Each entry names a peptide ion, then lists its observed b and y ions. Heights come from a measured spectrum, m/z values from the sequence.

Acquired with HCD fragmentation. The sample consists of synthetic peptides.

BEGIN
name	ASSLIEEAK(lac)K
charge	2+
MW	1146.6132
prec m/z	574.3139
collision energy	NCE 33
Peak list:
mz 147.113 | intensity 18 | id y1,
mz 159.076 | intensity 14 | id b2,
mz 246.108 | intensity 12 | id b3,
mz 347.229 | intensity 35 | id y2,
mz 359.193 | intensity 13 | id b4,
mz 395.221 | intensity 5 | id y6^2,
mz 418.266 | intensity 30 | id y3,
mz 451.763 | intensity 1 | id y7^2,
mz 472.277 | intensity 3 | id b5,
mz 538.795 | intensity 1 | id y9^2,
mz 547.309 | intensity 33 | id y4,
mz 601.319 | intensity 1 | id b6,
mz 676.351 | intensity 100 | id y5,
mz 730.362 | intensity 2 | id b7,
mz 789.435 | intensity 99 | id y6,
mz 902.519 | intensity 23 | id y7,
mz 989.551 | intensity 27 | id y8,
mz 1001.515 | intensity 2 | id b9,
mz 1076.583 | intensity 6 | id y9
END

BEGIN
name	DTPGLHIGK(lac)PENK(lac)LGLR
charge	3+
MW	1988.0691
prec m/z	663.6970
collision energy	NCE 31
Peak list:
mz 175.119 | intensity 22 | id y1,
mz 217.082 | intensity 61 | id b2,
mz 229.658 | intensity 2 | id y4^2,
mz 288.203 | intensity 6 | id y2,
mz 329.716 | intensity 1 | id y5^2,
mz 345.224 | intensity 51 | id y3,
mz 371.156 | intensity 1 | id b4,
mz 386.737 | intensity 1 | id y6^2,
mz 451.259 | intensity 1 | id y7^2,
mz 458.309 | intensity 44 | id y4,
mz 484.240 | intensity 1 | id b5,
mz 496.264 | intensity 3 | id b9^2,
mz 499.785 | intensity 76 | id y8^2,
mz 544.790 | intensity 1 | id b10^2,
mz 599.843 | intensity 2 | id y9^2,
mz 621.299 | intensity 3 | id b6,
mz 628.354 | intensity 2 | id y10^2,
mz 658.425 | intensity 23 | id y5,
mz 666.333 | intensity 1 | id b12^2,
mz 684.896 | intensity 1 | id y11^2,
mz 734.383 | intensity 6 | id b7,
mz 753.425 | intensity 10 | id y12^2,
mz 766.391 | intensity 2 | id b13^2,
mz 772.468 | intensity 49 | id y6,
mz 791.405 | intensity 7 | id b8,
mz 809.967 | intensity 2 | id y13^2,
mz 838.478 | intensity 19 | id y14^2,
mz 851.444 | intensity 1 | id b15^2,
mz 887.005 | intensity 94 | id y15^2,
mz 901.510 | intensity 13 | id y7,
mz 937.528 | intensity 3 | id y16^2,
mz 991.521 | intensity 18 | id b9,
mz 998.563 | intensity 100 | id y8,
mz 1088.573 | intensity 1 | id b10,
mz 1198.679 | intensity 9 | id y9,
mz 1255.700 | intensity 33 | id y10,
mz 1331.659 | intensity 3 | id b12,
mz 1368.785 | intensity 8 | id y11,
mz 1618.927 | intensity 1 | id y13
END

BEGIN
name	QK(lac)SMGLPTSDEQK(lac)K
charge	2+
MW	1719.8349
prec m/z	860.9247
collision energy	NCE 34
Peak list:
mz 147.113 | intensity 5 | id y1,
mz 329.182 | intensity 19 | id b2,
mz 347.229 | intensity 16 | id y2,
mz 416.214 | intensity 9 | id b3,
mz 454.222 | intensity 3 | id y7^2,
mz 475.287 | intensity 7 | id y3,
mz 502.748 | intensity 5 | id y8^2,
mz 604.276 | intensity 2 | id b5,
mz 604.330 | intensity 9 | id y4,
mz 717.360 | intensity 3 | id b6,
mz 719.357 | intensity 6 | id y5,
mz 806.389 | intensity 12 | id y6,
mz 907.437 | intensity 6 | id y7,
mz 1004.490 | intensity 100 | id y8,
mz 1117.573 | intensity 6 | id y9,
mz 1174.595 | intensity 20 | id y10,
mz 1305.635 | intensity 9 | id y11,
mz 1374.621 | intensity 3 | id b12,
mz 1392.667 | intensity 21 | id y12,
mz 1592.784 | intensity 1 | id y13
END

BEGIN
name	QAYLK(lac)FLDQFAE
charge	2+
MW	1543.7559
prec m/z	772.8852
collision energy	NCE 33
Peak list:
mz 148.060 | intensity 100 | id y1,
mz 200.103 | intensity 44 | id b2,
mz 219.098 | intensity 99 | id y2,
mz 363.166 | intensity 75 | id b3,
mz 366.166 | intensity 17 | id y3,
mz 412.221 | intensity 16 | id b6^2,
mz 468.763 | intensity 6 | id b7^2,
mz 476.250 | intensity 57 | id b4,
mz 494.225 | intensity 7 | id y4,
mz 676.366 | intensity 76 | id b5,
mz 823.435 | intensity 79 | id b6,
mz 936.519 | intensity 27 | id b7,
mz 1051.546 | intensity 22 | id b8,
mz 1179.604 | intensity 21 | id b9
END

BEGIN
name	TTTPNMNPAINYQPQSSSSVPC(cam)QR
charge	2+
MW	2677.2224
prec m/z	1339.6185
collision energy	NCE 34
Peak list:
mz 175.119 | intensity 9 | id y1,
mz 303.178 | intensity 5 | id y2,
mz 560.261 | intensity 100 | id y4,
mz 746.361 | intensity 6 | id y6,
mz 760.329 | intensity 6 | id b7,
mz 920.425 | intensity 7 | id y8,
mz 1007.457 | intensity 12 | id y9,
mz 1232.569 | intensity 89 | id y11,
mz 1360.627 | intensity 17 | id y12,
mz 1523.691 | intensity 15 | id y13,
mz 1637.734 | intensity 37 | id y14,
mz 1750.818 | intensity 7 | id y15,
mz 1918.908 | intensity 19 | id y17
END

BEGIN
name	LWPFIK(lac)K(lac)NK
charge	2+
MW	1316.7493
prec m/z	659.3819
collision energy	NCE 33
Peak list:
mz 147.113 | intensity 13 | id y1,
mz 261.156 | intensity 7 | id y2,
mz 300.171 | intensity 25 | id b2,
mz 387.740 | intensity 1 | id y5^2,
mz 461.272 | intensity 26 | id y3,
mz 461.274 | intensity 26 | id y6^2,
mz 509.800 | intensity 77 | id y7^2,
mz 602.840 | intensity 2 | id y8^2,
mz 661.388 | intensity 34 | id y4,
mz 774.472 | intensity 41 | id y5,
mz 921.540 | intensity 33 | id y6,
mz 1018.593 | intensity 100 | id y7,
mz 1204.672 | intensity 1 | id y8
END

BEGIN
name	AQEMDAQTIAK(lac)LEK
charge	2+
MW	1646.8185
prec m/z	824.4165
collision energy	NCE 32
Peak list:
mz 147.113 | intensity 33 | id y1,
mz 200.103 | intensity 77 | id b2,
mz 329.146 | intensity 100 | id b3,
mz 389.239 | intensity 15 | id y3,
mz 589.356 | intensity 8 | id y4,
mz 646.250 | intensity 2 | id b6,
mz 660.393 | intensity 33 | id y5,
mz 773.477 | intensity 18 | id y6,
mz 874.524 | intensity 23 | id y7,
mz 1002.583 | intensity 10 | id y8,
mz 1073.620 | intensity 11 | id y9,
mz 1188.647 | intensity 12 | id y10,
mz 1448.730 | intensity 18 | id y12
END

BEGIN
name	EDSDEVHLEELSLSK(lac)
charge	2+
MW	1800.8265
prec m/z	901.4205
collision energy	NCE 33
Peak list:
mz 110.071 | intensity 27 | id imm. H,
mz 245.077 | intensity 33 | id b2,
mz 332.109 | intensity 30 | id b3,
mz 447.136 | intensity 25 | id b4,
mz 564.301 | intensity 34 | id y9^2,
mz 576.178 | intensity 32 | id b5,
mz 613.835 | intensity 8 | id y10^2,
mz 675.247 | intensity 13 | id b6,
mz 678.356 | intensity 11 | id y11^2,
mz 735.870 | intensity 7 | id y12^2,
mz 779.386 | intensity 24 | id y13^2,
mz 812.306 | intensity 51 | id b7,
mz 836.899 | intensity 3 | id y14^2,
mz 877.451 | intensity 56 | id y7,
mz 925.390 | intensity 39 | id b8,
mz 990.535 | intensity 63 | id y8,
mz 1127.594 | intensity 100 | id y9,
mz 1183.475 | intensity 3 | id b10,
mz 1226.663 | intensity 19 | id y10,
mz 1355.705 | intensity 6 | id y11,
mz 1470.732 | intensity 3 | id y12
END